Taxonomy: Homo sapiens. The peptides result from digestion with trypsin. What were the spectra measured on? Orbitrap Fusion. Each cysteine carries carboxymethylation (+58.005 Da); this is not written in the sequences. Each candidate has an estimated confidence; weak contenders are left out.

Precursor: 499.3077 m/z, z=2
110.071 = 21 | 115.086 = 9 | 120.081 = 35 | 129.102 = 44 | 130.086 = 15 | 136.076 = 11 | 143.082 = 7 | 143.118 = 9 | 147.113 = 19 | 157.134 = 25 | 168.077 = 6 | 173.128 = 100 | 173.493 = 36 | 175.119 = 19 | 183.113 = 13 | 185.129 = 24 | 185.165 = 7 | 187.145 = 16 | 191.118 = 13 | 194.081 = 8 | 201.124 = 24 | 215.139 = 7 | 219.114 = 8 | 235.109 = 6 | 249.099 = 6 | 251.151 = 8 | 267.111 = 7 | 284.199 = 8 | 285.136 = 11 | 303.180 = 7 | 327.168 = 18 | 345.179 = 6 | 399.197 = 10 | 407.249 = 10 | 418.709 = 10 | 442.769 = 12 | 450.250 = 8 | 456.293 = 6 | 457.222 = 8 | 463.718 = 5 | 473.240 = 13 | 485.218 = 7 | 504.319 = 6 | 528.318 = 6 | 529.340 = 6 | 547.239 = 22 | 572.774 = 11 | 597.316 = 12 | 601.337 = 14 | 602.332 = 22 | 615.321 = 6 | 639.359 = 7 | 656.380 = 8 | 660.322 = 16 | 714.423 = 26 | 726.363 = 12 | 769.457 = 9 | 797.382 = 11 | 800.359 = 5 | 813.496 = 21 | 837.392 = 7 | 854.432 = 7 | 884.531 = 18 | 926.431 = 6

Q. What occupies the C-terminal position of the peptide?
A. Lysine [K].

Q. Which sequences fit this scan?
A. LAVLKYYK
Certainty: almost certain, 99%

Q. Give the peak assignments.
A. 129.102 = y1-H2O, 130.086 = y1-NH3, 136.076 = Y immonium, 147.113 = y1, 157.134 = a2, 185.129 = b2, 284.199 = b3, 407.249 = y6 2+, 442.769 = y7 2+, 473.240 = y3, 504.319 = internal VLKY, 601.337 = y4, 714.423 = y5, 813.496 = y6, 884.531 = y7